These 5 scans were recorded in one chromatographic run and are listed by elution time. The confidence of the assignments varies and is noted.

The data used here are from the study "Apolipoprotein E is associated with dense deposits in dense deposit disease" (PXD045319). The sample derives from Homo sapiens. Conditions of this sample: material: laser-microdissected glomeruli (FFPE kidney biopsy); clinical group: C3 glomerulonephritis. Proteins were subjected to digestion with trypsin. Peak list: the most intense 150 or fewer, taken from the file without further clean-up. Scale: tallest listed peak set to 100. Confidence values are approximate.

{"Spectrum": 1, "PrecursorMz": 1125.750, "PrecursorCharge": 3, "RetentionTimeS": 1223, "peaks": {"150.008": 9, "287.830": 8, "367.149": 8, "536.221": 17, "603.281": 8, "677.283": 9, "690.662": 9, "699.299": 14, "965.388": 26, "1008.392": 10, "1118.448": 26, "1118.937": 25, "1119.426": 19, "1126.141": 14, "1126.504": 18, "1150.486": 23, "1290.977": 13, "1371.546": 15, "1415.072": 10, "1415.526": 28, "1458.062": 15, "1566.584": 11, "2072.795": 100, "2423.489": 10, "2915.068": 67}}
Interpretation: TGSSQSSC(cam)C(cam)GQYGSGGSQSC(cam)SN(deam)GQHEYGSC(cam)GR - 85%; alternatively anything else - 15%
Bonds covered: 9 of 31; Species: Homo sapiens; Order not shown by the fragments: T1-Q5, S6-C8, C9-Q11, S14-N22, G23-Q24, H25-E26, G28-R32
Fragment assignments: {"536.221": "y5", "699.299": "y6", "965.388": "y8", "1150.486": "y10", "1008.392": "y19^2", "2072.795": "y20", "1118.448": "y21^2", "1290.977": "y24^2", "2915.068": "y27", "1458.062": "y27^2"}

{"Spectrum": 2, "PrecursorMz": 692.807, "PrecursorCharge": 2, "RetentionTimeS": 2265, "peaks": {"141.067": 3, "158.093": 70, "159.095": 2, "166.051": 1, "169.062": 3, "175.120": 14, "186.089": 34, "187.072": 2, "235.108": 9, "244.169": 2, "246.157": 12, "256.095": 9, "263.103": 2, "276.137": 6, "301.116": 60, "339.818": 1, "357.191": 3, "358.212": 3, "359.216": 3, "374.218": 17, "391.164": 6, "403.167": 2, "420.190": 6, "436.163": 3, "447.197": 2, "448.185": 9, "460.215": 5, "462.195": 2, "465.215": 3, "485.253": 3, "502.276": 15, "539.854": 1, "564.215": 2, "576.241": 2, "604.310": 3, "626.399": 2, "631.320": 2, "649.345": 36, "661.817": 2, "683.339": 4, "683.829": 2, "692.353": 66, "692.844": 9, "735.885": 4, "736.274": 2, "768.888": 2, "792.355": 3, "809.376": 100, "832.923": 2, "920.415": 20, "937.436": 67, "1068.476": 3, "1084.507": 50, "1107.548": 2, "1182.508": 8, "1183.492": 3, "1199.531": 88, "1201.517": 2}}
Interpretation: (cam)-GADFQC(cam)FQQAR - 70%; alternatively anything else - 30%
Fragment assignments: {"175.120": "y1", "246.157": "y2", "374.218": "y3", "502.276": "y4", "649.345": "y5", "809.376": "y6", "937.436": "y7", "1084.507": "y8", "1199.531": "y9", "186.089": "b2", "301.116": "b3", "448.185": "b4", "576.241": "b5", "736.274": "b6", "357.191": "y3-NH3", "485.253": "y4-NH3", "792.355": "y6-NH3", "920.415": "y7-NH3", "1182.508": "y9-NH3", "158.093": "a2", "420.190": "a4", "187.072": "int. AD", "235.108": "int. DF-CO", "263.103": "int. DF", "276.137": "int. FQ", "391.164": "int. DFQ", "159.095": "a2 13C"}

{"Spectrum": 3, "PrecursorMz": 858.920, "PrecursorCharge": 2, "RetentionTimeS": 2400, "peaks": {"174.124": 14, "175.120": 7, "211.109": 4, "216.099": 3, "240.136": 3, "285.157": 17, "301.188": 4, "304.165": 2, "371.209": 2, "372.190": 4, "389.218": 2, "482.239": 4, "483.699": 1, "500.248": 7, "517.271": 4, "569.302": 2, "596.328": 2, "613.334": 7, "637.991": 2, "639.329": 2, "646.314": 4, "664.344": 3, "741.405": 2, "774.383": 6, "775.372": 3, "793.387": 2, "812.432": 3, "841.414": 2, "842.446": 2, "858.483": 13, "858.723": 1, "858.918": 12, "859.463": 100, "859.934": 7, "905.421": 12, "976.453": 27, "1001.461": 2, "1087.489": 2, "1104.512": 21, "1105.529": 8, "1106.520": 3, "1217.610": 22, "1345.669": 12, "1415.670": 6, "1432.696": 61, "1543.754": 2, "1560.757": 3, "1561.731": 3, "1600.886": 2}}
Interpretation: (cam)-VQSQLQAMQENVER - 85%; alternatively anything else - 15%
Bonds covered: 12 of 13; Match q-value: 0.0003; Species: Homo sapiens; Order not shown by the fragments: N11-V12
Fragment assignments: {"175.120": "y1", "304.165": "y2", "517.271": "y4", "646.314": "y5", "774.383": "y6", "905.421": "y7", "976.453": "y8", "1104.512": "y9", "1217.610": "y10", "1345.669": "y11", "1432.696": "y12", "1560.757": "y13", "285.157": "b2", "372.190": "b3", "500.248": "b4", "613.334": "b5", "741.405": "b6", "812.432": "b7", "1087.489": "y9-NH3", "1415.670": "y12-NH3", "1543.754": "y13-NH3", "482.239": "b4-H2O", "216.099": "int. QS"}

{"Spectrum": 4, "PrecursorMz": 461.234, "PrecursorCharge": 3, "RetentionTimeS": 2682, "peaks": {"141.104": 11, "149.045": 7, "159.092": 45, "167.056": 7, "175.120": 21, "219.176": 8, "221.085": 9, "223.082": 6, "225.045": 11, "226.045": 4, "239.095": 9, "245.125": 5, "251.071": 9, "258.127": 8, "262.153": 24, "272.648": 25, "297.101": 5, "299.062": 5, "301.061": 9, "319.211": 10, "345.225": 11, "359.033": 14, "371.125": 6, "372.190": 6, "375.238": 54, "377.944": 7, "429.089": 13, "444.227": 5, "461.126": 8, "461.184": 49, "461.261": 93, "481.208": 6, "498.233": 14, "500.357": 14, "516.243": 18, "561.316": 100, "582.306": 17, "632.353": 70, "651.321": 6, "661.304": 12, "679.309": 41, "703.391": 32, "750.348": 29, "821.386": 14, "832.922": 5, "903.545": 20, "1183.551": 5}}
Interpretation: (cam)-KADGSYAAWLSR - 50%; alternatively K(cam)ADGSYAAWLSR - 15%; alternatively anything else - 35%
Fragment assignments (best match): {"175.120": "y1", "262.153": "y2", "375.238": "y3", "561.316": "y4", "632.353": "y5", "703.391": "y6", "372.190": "b3", "516.243": "b5", "679.309": "b6", "750.348": "b7", "821.386": "b8", "245.125": "y2-NH3", "272.648": "y4-NH3^2", "498.233": "b5-H2O", "661.304": "b6-H2O", "258.127": "int. AW", "159.092": "imm(W)"}

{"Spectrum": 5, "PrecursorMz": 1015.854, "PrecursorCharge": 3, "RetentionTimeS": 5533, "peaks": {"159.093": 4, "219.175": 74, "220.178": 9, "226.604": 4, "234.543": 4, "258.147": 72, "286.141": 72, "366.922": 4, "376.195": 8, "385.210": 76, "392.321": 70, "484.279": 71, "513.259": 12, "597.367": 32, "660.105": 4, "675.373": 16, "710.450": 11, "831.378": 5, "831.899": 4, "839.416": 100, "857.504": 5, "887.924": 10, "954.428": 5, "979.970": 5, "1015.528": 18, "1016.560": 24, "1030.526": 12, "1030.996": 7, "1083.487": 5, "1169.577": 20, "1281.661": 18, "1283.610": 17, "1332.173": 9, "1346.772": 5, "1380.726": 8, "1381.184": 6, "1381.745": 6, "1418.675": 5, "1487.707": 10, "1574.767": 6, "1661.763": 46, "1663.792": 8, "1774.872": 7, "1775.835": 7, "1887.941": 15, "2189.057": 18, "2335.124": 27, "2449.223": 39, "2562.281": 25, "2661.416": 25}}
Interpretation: (cam)-DLVVLLFETALLSSGFSLEDPQTHSNR - 70%; alternatively anything else - 30%
Fragment assignments: {"376.195": "y3", "513.259": "y4", "839.416": "y7", "954.428": "y8", "1083.487": "y9", "1283.610": "y11", "1487.707": "y13", "1661.763": "y15", "831.378": "y15^2", "1774.872": "y16", "887.924": "y16^2", "1887.941": "y17", "979.970": "y18^2", "1030.526": "y19^2", "2189.057": "y20", "2449.223": "y22", "2562.281": "y23", "1281.661": "y23^2", "2661.416": "y24", "1380.726": "y25^2", "286.141": "b2", "385.210": "b3", "484.279": "b4", "597.367": "b5", "710.450": "b6", "857.504": "b7", "258.147": "a2"}